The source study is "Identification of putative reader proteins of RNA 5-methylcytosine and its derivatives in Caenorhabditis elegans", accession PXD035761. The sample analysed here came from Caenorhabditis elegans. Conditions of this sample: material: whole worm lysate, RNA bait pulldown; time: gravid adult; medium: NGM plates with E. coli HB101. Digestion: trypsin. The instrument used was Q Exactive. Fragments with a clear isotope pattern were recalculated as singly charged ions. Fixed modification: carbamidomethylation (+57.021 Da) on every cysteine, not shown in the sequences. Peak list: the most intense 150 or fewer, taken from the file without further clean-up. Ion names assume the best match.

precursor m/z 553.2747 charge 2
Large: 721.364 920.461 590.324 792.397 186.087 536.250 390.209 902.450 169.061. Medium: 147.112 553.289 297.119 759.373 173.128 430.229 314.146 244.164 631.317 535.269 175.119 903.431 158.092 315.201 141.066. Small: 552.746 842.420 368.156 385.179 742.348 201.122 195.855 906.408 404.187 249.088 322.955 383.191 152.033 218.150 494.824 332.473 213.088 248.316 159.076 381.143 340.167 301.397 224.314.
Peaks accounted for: y1 175.12 | y4 390.21 | y6 590.32 | y7 721.36 | y8 792.40 | y9 920.46 | b2 186.09 | b3 314.15 | b4 385.18 | y9-H2O 902.45 | y9-NH3 903.43 | b2-NH3 169.06 | b3-NH3 297.12 | b4-NH3 368.16 | a2 158.09 | int AS-H2O 141.07 | int AS 159.08 | int SI-CO 173.13 | int SI 201.12
Proposed peptides:
#1 GQQAMSIGASR (prob. 0.99)
Modified residues: none
Formula: C43H76N16O16S
Monoisotopic mass: 1104.5346 Da
Mass error: +0.2 ppm
Cleavages seen: 6 of 10
Protein's organism: Caenorhabditis elegans
Neutral mass: 1104.535 Da